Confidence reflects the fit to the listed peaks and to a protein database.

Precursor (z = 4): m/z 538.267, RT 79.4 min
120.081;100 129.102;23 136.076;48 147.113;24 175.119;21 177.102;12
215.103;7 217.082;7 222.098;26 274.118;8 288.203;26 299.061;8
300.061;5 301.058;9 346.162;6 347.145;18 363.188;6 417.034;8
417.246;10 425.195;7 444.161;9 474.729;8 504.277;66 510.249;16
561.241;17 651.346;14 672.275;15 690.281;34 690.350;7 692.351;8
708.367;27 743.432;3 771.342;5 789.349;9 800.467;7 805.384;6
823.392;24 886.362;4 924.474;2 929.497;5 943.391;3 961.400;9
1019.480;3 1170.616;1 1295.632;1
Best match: KNEPEHNVAYLYESLSEK (0.90)
Modified residues: none | Molecular formula: C95H144N24O33 | Intensity explained: 28% | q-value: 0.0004 | Organism: Homo sapiens | Residues the ladder does not order: K1-H6, Y10-L11, E13-L15, S16-E17
Assignments: y1-H2O 129.102, immonium Y 136.076, y1 147.113, y3-NH3 346.162, y3 363.188, b7++ 425.195, b8++ 474.729, b9++ 510.249, y11++ 651.346, y6 692.351, y12++ 708.367, b9 1019.480, b11 1295.632

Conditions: Sample species: Homo sapiens. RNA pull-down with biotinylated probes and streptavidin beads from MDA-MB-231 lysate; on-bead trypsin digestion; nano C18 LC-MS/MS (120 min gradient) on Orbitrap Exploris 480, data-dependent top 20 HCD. Conditions of this sample: strain: MDA-MB-231; material: cell lysate; extract: RNA pull-down with biotinylated antisense probe, on-bead tryptic digest. The digesting enzyme was trypsin. Spectra from Orbitrap Exploris 480, fragmentation method HCD.